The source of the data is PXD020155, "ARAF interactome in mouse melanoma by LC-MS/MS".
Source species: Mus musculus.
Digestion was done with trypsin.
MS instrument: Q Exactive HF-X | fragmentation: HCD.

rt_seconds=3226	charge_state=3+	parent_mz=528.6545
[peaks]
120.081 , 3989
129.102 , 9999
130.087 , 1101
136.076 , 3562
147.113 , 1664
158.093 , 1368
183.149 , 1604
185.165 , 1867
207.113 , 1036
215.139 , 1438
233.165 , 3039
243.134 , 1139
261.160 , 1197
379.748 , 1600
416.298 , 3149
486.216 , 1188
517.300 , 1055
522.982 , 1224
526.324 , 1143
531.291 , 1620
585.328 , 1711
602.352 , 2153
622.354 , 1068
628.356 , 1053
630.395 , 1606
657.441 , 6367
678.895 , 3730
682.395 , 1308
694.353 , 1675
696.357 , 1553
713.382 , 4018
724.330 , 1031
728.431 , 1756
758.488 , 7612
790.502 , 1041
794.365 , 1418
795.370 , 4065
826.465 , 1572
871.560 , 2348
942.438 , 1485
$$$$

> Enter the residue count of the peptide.
Residues: 13.

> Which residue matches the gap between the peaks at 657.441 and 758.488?
The distance between the peaks is 101.047, which fits the residue mass of threonine (T), 101.048.

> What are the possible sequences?
#1 KVLEDQLTQILRK [0.99]

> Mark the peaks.
129.102 -> y1-H2O, 130.087 -> y1-NH3, 147.113 -> y1, 215.139 -> int LT, 243.134 -> int LE, 379.748 -> y6++, 416.298 -> y3, 486.216 -> int LEDQ, 522.982 -> p-NH3+++, 585.328 -> b5, 622.354 -> y10++, 657.441 -> y5, 678.895 -> y11++, 696.357 -> b6-NH3, 713.382 -> b6, 728.431 -> y12++, 758.488 -> y6, 826.465 -> b7

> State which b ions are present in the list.
b5, b6 and b7.